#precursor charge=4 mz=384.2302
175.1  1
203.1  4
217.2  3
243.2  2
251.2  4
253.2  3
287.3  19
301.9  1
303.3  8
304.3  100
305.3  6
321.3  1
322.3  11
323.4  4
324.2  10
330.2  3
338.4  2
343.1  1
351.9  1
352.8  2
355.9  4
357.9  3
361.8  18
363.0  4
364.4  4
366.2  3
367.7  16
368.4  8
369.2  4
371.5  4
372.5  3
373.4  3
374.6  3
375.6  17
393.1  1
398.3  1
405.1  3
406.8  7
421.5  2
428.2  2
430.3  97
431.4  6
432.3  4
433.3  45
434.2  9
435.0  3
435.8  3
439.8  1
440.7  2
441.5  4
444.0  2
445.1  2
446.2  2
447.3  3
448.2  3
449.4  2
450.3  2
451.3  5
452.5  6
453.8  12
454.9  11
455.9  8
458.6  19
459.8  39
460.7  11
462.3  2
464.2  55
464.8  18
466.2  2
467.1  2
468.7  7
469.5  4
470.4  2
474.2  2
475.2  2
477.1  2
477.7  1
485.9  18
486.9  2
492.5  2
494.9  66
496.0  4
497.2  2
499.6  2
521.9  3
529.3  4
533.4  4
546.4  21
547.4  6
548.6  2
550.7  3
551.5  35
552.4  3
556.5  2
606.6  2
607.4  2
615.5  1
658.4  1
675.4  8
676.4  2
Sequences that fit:
- [TMTpro]-QIEHDK[TMTpro]R (98%)
Molecular formula: C54[13C]14H114N16[15N]4O19
Precursor error: -0.2 ppm
Explained intensity: 56%
Bond coverage: 5 of 6
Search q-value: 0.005
Protein match: Rap1 GTPase-GDP dissociation stimulator 1 (RAP1GDS1, P52306)
Location: 235-241
Residues the ladder does not order: K6-R7
What each peak is: y2 = 607.4, y2++ = 304.3, y3++ = 361.8, y4++ = 430.3, y4+++ = 287.3, y5++ = 494.9, y6++ = 551.5, b1 = 433.3, b2 = 546.4, b3 = 675.4, b5++ = 464.2, y5-H2O++ = 485.9, b1 isotope = 434.2, b2 isotope = 547.4, b3 isotope = 676.4

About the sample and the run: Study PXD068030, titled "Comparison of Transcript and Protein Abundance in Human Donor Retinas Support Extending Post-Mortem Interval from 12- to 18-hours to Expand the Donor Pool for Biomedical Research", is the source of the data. Biological source: Homo sapiens. Conditions of this sample: material: retina (macular punch inferior to fovea); mixed in multiplex: post-mortem interval 12 h and 18 h, 7 donors; fraction: high pH fraction 22% acetonitrile. Peptides were generated by digestion with trypsin. Note that the data were acquired on Orbitrap Eclipse with CID fragmentation. Low-resolution MS/MS; allow 0.5 m/z on fragment masses.